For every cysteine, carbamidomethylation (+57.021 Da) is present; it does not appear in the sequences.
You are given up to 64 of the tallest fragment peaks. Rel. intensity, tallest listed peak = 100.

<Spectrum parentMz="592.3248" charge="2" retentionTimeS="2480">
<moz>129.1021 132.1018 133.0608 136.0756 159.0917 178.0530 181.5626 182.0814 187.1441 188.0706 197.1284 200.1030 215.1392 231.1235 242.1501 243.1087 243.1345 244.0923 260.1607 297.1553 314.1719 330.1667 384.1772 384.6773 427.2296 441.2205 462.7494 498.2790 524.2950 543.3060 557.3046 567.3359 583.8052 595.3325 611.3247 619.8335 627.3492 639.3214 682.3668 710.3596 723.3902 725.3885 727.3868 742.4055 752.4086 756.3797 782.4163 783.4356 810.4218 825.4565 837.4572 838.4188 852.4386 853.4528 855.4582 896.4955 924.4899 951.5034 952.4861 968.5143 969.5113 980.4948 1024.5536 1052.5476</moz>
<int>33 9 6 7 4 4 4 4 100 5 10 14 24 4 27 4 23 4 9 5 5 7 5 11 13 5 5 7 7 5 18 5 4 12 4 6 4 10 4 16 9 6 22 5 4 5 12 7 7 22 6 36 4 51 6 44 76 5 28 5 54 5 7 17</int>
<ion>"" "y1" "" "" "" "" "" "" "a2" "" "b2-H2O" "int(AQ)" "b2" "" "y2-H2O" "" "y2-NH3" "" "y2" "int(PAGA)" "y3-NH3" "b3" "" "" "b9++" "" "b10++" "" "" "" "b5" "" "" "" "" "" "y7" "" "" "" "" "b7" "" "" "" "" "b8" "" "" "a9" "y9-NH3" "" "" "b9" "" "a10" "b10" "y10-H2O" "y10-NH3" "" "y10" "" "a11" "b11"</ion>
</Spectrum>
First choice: TLDARPAGAAQL
Estimated confidence: 99%
Modified residues: none
Precursor mass error: -0.5 ppm
Cleavages seen: 8 of 11
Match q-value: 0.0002
Observed mass: 1182.635 Da
Order not shown by the fragments: T1-L2, A4-R5, P6-A7

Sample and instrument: The specimen is from Homo sapiens. Digestion: chymotrypsin. The measurements used Orbitrap Eclipse as the mass spectrometer and HCD for fragmentation.